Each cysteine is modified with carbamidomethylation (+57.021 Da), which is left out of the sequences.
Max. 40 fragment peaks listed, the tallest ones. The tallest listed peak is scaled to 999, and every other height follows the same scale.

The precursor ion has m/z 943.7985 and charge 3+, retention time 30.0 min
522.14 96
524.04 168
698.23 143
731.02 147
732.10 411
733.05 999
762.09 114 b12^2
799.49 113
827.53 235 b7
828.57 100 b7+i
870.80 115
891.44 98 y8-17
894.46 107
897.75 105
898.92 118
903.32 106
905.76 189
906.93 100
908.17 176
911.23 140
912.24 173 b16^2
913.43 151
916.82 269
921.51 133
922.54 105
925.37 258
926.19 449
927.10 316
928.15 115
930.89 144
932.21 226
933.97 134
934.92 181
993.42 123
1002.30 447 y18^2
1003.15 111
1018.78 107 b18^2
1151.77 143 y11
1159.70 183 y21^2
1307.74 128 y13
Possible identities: {"RLLEGEEHRLCEGVGSVNVCVSSSR": "very likely"}
Modified residues: only the fixed ones | Monoisotopic mass: 2828.3658 Da | Bonds covered: 6 of 24 | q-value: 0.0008 | Observed mass: 2828.374 Da

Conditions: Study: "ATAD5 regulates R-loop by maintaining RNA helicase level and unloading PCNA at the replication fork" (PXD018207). organism=Homo sapiens. HEK293T nuclear extracts, Strep-Tactin pull-down of Strep-tagII-ATAD5, desthiobiotin elution, SDS-PAGE, in-gel trypsin digestion; EASY-nLC 1200 with PepMap C18 column, Orbitrap Fusion Lumos MS/MS. Experimental condition: strain: HEK293T; material: nuclear extract; extract: Strep-Tactin pull-down. Proteolytic enzyme: trypsin. Recorded with CID fragmentation (instrument: Orbitrap Fusion Lumos). Fragments were measured at unit resolution, so match them within 0.5 m/z.